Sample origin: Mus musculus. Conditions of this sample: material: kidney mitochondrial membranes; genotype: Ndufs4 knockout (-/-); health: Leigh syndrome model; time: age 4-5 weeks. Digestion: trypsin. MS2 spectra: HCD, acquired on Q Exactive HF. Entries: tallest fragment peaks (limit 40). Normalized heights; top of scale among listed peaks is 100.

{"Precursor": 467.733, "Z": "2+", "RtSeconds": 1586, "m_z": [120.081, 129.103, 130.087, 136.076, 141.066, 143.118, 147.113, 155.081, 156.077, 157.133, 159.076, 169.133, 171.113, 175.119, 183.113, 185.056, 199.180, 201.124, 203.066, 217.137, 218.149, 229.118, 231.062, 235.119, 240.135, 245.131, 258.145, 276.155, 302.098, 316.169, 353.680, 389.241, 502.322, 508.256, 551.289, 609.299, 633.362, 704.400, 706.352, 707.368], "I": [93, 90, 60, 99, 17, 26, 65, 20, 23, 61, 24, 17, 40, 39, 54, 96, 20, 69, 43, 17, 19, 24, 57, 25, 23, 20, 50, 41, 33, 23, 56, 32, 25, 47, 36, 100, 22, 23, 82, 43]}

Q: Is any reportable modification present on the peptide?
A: No, none to report.

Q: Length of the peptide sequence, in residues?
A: The peptide is 8 residues long.

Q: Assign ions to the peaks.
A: 147.113 (y1 +K) | 276.155 (y2 +E) | 389.241 (y3 +I) | 502.322 (y4 +L) | 633.362 (y5 +M) | 704.400 (y6 +A) | 231.062 (b2 +DD) | 302.098 (b3 +A) | 129.103 (y1-H2O) | 130.087 (y1-NH3) | 258.145 (y2-H2O) | 203.066 (a2) | 316.169 (internal AML)

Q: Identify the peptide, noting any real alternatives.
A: DDAMLIEK
Confidence in the match: secure, 99%

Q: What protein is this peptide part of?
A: Methylcrotonoyl-CoA carboxylase subunit alpha, mitochondrial (Mccc1, Q99MR8), residues 237 to 244.

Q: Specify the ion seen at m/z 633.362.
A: At m/z 633.362: y5, corresponding to the last 5 residues (MLIEK), charge 1+.

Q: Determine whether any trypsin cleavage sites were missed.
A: None were missed.

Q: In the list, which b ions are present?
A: b2 and b3.